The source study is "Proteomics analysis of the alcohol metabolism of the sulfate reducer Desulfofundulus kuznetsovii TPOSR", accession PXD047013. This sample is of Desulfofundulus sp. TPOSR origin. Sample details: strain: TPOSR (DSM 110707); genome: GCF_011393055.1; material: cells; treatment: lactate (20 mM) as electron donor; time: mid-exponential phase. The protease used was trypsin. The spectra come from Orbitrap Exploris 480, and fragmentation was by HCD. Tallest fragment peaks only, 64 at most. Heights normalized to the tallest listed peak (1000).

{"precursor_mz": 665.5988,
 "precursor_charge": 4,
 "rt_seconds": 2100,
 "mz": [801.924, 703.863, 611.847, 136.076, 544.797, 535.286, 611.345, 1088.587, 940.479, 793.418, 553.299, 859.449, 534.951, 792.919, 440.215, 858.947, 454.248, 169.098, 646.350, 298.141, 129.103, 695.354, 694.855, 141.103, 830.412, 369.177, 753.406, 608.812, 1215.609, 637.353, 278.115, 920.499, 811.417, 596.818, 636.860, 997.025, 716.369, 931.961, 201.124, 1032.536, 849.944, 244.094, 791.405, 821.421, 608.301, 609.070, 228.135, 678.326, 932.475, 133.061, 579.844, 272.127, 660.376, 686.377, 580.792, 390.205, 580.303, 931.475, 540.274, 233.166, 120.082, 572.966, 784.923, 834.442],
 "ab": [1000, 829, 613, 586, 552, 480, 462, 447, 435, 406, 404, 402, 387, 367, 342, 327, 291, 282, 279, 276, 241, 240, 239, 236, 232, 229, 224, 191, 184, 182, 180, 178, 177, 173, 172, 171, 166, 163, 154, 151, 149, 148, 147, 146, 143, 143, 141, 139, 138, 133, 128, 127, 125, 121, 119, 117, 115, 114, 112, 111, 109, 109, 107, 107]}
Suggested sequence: GGLPAEAALYNPVDVLGDARADRYR (confidence 99%)
Modifications: none
Theoretical neutral mass: 2658.3514 Da
Mass error: +5.5 ppm
Share of listed intensity explained: 63%
Bond coverage: 11 of 24
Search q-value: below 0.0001
From protein: Acetyltransferase (SAMN02745219_01243, A0A1M6ELP2)
Order not fixed by the main ion series: G1-L3, P4-A7, P12-V13, G17-D18, A19-R25
Peak assignments:
454.25: y7++
540.27: y9++
596.82: y10++
646.35: y11++
703.86: y12++
801.92: y14++
534.95: y14+++
858.95: y15++
572.97: y15+++
940.48: y16++
997.03: y17++
1032.54: y18++
811.42: y22+++
608.81: y22++++
228.14: b3
694.86: y12-H2O++
695.35: y12-NH3++
792.92: y14-H2O++
793.42: y14-NH3++
849.94: y15-H2O++
931.48: y16-H2O++
931.96: y16-NH3++
141.10: int PA-CO
169.10: int PA
244.09: int GDA
272.13: int AEA
278.12: int YN
298.14: int PAE
369.18: int PAEA
440.22: int PAEAA
553.30: int PAEAAL
136.08: imm. Y
535.29: y14+++ M+1
859.45: y15++ M+1